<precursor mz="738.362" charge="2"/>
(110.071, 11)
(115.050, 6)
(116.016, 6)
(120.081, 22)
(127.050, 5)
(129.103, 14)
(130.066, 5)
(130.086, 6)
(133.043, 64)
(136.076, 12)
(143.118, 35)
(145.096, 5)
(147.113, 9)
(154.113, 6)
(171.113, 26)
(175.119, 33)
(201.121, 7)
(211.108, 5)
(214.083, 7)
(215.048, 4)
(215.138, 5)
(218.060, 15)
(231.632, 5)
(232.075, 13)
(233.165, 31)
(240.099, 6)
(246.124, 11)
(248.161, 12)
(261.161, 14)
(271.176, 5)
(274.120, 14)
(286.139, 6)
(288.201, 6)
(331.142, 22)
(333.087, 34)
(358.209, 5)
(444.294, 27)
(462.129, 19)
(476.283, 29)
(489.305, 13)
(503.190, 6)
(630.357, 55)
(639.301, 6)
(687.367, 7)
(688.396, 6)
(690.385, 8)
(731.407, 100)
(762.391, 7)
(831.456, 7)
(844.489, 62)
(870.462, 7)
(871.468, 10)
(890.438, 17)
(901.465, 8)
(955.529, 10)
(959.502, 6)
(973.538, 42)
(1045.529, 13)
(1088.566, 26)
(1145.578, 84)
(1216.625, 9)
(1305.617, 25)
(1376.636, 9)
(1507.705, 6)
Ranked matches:
1. VAC(+57.02)GDELTGEGVIR: 99%
Mods: carbamidomethylation on C3
Formula: C60H102N18O23S
Bonds covered: 11 of 13
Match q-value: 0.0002
Taxon: Homo sapiens
Measured neutral mass: 1474.709 Da
Specificity: one end was not made by the enzyme
Order not fixed by the main ion series: G9-E10, G11-V12
Matched peaks:
  175.119 y1
  288.201 y2
  444.294 y4
  630.357 y6
  731.407 y7
  844.489 y8
  973.538 y9
  1088.566 y10
  1145.578 y11
  1305.617 y12
  1376.636 y13
  171.113 b2
  331.142 b3
  503.190 b5
  271.176 y2-NH3
  955.529 y9-H2O
  143.118 a2
  215.138 internal LT
  218.060 internal C(+57.02)G
  232.075 internal AC(+57.02)
  286.139 internal EGV
  333.087 internal C(+57.02)GD
  462.129 internal C(+57.02)GDE
  133.043 imm. C(cam)

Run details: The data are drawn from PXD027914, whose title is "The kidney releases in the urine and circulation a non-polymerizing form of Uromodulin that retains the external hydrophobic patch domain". The sample originates from Homo sapiens. Sample details: material: urine; method: Orbitrap Exploris 480, FAIMS 3 compensation voltages, 180 min gradient. Protease for the digest: trypsin. The peptide ions were fragmented by HCD.